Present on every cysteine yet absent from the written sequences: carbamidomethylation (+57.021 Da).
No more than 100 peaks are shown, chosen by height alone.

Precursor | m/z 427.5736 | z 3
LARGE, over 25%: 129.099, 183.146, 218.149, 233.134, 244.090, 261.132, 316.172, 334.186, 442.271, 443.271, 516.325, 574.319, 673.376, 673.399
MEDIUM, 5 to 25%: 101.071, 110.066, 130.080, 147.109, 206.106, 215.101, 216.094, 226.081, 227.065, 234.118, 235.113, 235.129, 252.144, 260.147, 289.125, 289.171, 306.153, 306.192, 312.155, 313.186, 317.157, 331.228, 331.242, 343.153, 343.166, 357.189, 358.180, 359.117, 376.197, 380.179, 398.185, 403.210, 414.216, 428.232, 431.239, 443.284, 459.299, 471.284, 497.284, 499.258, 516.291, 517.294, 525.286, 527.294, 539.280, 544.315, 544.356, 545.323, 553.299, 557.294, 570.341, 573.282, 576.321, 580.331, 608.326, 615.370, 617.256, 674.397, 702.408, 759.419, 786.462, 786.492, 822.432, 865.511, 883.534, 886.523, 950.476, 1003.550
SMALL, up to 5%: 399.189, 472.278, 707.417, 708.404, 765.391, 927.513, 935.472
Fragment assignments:
218.149,y2
331.228,y3
459.299,y4
574.319,y5
673.399,y6
786.462,y7
883.534,y8
442.271,y8(2+)
261.132,b2
398.185,b3
608.326,b5
822.432,b7
950.476,b8
557.294,y5-NH3
865.511,y8-H2O
1003.550,y9-NH3
334.186,b3-CH4SO
380.179,b3-H2O
431.239,b4-CH4SO
233.134,a2
580.331,a5
313.186,internal QLA
553.299,internal PIVDQ
101.071,immonium Q
399.189,b3 13C
674.397,y6 13C
Call: M[Oxidation]IHPIVDQLAK [confident, 98%]
Modified residues: oxidation on M1
Calculated monoisotopic mass: 1279.6958 Da
Backbone bonds with an ion: 8 of 10
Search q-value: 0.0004
Precursor neutral mass: 1279.699 Da
Residues whose order the peaks leave open: M1-I2, A10-K11

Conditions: Organism of origin: Arabidopsis thaliana. Protein correlation profiling of native soluble leaf extracts from Arabidopsis to predict the composition of endogenous protein complexes. RuBisCO-depleted cytosol-enriched extracts from two biological replicates were separated by size exclusion and ion exchange chromatography, and each fraction was analysed by label-free LC-MS/MS; elution profiles were clustered to predict complexes. Digestion enzyme: trypsin.